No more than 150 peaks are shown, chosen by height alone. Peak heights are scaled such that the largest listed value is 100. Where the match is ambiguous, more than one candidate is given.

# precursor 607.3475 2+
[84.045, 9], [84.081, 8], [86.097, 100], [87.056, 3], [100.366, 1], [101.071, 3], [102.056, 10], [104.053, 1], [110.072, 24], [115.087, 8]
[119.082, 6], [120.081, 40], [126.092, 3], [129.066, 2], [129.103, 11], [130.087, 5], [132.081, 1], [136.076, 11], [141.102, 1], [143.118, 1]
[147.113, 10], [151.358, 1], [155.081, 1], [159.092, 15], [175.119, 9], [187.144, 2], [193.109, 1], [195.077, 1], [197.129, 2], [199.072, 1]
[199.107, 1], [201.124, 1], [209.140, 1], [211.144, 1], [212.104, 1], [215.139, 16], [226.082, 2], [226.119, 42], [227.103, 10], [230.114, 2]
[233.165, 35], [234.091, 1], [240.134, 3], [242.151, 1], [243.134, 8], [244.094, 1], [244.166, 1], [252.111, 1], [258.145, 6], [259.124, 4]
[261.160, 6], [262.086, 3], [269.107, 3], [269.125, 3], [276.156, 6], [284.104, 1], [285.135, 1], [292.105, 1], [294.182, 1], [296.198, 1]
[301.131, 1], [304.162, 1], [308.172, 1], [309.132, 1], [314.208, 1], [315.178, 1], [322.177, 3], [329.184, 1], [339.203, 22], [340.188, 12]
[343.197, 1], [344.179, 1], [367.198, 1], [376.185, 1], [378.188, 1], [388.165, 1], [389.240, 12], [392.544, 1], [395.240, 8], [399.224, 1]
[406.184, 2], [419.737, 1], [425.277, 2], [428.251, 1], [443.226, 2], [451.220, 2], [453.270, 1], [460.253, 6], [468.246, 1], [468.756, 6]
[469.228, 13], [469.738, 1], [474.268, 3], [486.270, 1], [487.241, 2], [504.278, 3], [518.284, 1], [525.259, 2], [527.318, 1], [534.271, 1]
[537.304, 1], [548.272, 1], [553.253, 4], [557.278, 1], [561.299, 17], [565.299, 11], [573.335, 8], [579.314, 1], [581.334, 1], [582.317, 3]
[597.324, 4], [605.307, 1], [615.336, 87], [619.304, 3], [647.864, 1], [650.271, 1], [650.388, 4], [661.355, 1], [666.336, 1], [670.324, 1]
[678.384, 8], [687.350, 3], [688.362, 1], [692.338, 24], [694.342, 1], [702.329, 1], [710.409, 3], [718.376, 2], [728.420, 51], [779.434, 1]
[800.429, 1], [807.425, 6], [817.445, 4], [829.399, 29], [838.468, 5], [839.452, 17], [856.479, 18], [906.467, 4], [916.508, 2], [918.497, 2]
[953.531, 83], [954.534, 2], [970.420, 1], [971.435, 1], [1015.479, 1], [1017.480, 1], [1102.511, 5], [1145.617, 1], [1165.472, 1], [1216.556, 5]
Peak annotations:
- immonium E-H2O, 84.045
- immonium K-NH3, 84.081
- immonium L/I, 86.097
- immonium Q, 101.071
- immonium E, 102.056
- immonium F, 120.081
- y1-H2O+, 129.103
- y1-NH3+, 130.087
- y1+, 147.113
- internal PE-CO, 199.107
- internal LP, 211.144
- internal PQ, 226.119
- internal PE, 227.103
- a2+, 233.165
- internal QL, 242.151
- y2-H2O+, 258.145
- b2+, 261.160
- y2+, 276.156
- y5++, 308.172
- internal LPE-H2O, 322.177
- internal PQL, 339.203
- internal LPE, 340.188
- y3+, 389.240
- y7-H2O++, 419.737
- internal LPEI, 453.270
- internal QLPE, 468.246
- y8-NH3++, 468.756
- internal PEIE, 469.228
- b4+, 486.270
- y4+, 518.284
- internal PQLPE, 565.299
- y5-H2O+, 597.324
- y5+, 615.336
- internal PQLPEI, 678.384
- y6-H2O+, 710.409
- y6+, 728.420
- y7-H2O+, 838.468
- y7-NH3+, 839.452
- y7+, 856.479
- y8+, 953.531
- y8+ isotope, 954.534
Best candidate: IFPQLPEIEK (0.99)
Formula: C58H92N12O16 | Intensity explained: 66% | Cleavages seen: 8 of 9 | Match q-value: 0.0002 | Measured neutral mass: 1212.680 Da
Another precursor seems to contribute: IENPGNHFIWNSWHMSGIER (4+), giving y1+ 175.119, b2+ 243.134, y2+ 304.162, y4+ 474.268, y5+ 561.299, y6+ 692.338, y7+ 829.399, y8+ 1015.479, y9+ 1102.511, y10+ 1216.556

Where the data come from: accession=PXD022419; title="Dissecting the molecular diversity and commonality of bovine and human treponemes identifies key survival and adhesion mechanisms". Recorded for this sample: organism: Treponema phagedenis; material: cell pellet. Digestion of the proteins employed trypsin. Instrument used: Q Exactive.